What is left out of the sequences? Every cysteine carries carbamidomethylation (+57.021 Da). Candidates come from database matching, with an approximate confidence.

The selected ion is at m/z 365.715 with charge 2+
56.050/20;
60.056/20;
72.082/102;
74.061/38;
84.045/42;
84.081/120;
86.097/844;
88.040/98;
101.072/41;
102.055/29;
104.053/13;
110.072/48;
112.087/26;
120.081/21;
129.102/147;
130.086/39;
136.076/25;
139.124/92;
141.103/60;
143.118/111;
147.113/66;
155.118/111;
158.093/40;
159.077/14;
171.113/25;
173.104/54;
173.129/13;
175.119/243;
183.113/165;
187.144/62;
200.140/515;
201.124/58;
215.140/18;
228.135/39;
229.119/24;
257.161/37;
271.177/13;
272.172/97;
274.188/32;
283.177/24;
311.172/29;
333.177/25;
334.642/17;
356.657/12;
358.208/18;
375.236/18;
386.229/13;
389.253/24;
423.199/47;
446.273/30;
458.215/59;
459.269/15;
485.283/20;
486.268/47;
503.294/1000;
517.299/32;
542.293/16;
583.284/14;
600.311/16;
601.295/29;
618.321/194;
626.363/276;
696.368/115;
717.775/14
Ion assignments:
mz,ion
175.119,y1
274.188,y2
375.236,y3
446.273,y4
503.294,y5
228.135,b2
158.093,y1-NH3
358.208,y3-NH3
485.283,y5-H2O
486.268,y5-NH3
200.140,a2
257.161,a3
143.118,IG-CO internal
171.113,IG internal
173.129,TV-CO internal
183.113,TV-H2O internal
201.124,TV internal
72.082,Imm-V
74.061,Imm-T
86.097,Imm-L/I
112.087,Imm-R-NH3
Assignment: NIGATVR
Conf.: 99%
Calculated monoisotopic mass: 729.4133 Da | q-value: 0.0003 | Measured neutral mass: 729.415 Da | Order not shown by the fragments: N1-I2

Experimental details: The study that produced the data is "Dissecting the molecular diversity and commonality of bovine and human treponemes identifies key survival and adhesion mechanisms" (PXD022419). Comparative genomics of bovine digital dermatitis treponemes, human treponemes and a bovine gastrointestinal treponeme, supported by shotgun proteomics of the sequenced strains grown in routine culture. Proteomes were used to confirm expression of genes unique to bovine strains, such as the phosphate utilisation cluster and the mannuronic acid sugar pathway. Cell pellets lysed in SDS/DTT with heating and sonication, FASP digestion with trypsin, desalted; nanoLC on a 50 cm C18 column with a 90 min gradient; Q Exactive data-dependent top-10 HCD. Experimental condition: organism: Treponema phagedenis; material: cell pellet. Proteins were proteolysed with trypsin. MS used: Q Exactive.